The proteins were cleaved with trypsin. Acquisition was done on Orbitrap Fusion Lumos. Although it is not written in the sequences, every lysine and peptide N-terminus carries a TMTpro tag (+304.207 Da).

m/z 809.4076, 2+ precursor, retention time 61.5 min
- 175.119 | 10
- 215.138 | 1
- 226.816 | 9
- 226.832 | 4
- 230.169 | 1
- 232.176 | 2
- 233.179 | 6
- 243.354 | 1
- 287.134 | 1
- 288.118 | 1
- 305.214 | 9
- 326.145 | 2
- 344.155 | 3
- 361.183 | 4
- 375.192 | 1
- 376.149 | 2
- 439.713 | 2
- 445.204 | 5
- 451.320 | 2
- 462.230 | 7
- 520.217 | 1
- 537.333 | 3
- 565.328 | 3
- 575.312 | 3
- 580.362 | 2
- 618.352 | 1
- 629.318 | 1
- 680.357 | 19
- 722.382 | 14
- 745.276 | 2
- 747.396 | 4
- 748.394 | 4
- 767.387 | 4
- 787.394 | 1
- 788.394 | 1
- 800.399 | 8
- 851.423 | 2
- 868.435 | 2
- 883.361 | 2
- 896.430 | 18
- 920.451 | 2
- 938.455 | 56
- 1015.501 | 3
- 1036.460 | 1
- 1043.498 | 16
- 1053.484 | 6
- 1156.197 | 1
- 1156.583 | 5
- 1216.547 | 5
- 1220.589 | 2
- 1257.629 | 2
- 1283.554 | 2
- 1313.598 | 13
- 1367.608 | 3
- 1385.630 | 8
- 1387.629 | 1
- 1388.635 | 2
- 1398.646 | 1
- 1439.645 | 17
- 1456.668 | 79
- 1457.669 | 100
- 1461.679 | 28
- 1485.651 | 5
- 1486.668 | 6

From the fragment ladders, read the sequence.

Neutral mass 1616.801 Da (precursor m/z 809.4076, 2+).

With water plus a proton (19.018) as the starting point, the y ladder from the C-terminus reads:
y1 175.119: +156.101 = R
y(n) 361.183: +186.064 = possibly W, or A + D, or E + G (order not shown)
y(n) 462.230: +101.047 = T
y(n) 575.312: +113.082 = L/I
y(n) 722.382: +147.070 = F
y(n) 851.423: +129.041 = E
y(n) 938.455: +87.032 = S
y(n) 1053.484: +115.029 = D
y(n) 1216.547: +163.063 = Y
Last y -> MH+ (whole peptide): 401.26 = P with the terminal +304.21

b ions: N-terminus first, starting mass one proton (1.007):
b2 565.328: +564.321 = possibly L/I + M(+15.99), or P + Y, after taking off the terminal +304.21 (order not shown)
b3 680.357: +115.029 = D
b4 767.387: +87.030 = S
b5 896.430: +129.043 = E
b6 1043.498: +147.068 = F
b7 1156.583: +113.085 = L/I
b8 1257.629: +101.046 = T
Step from the final b ion to the whole peptide (MH+ - H2O): 342.17 = possibly R + W (order not shown)

The steps fix PYDSEFLT[186.064 Da]R, where a mass stands for residues that they leave open. L is written for L/I.

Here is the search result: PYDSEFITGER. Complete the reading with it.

186.064: GE, 186.064 by calculation
Calculated mass 1616.801 Da; observed 1616.801 Da.

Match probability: 99%
Matched peaks: y1 = 175.119, y3 = 361.183, y4 = 462.230, y5 = 575.312, y6 = 722.382, y7 = 851.423, y8 = 938.455, y9 = 1053.484, y10 = 1216.547, b2 = 565.328, b3 = 680.357, b4 = 767.387, b5 = 896.430, b6 = 1043.498, b7 = 1156.583, b8 = 1257.629, y2-NH3 = 287.134, y3-NH3 = 344.155, y4-NH3 = 445.204, y8-H2O = 920.451, y9-NH3 = 1036.460, a2 = 537.333, a5 = 868.435, a6 = 1015.501, precursor-H2O++ = 800.399, internal TGE = 288.118, whole tag = 305.214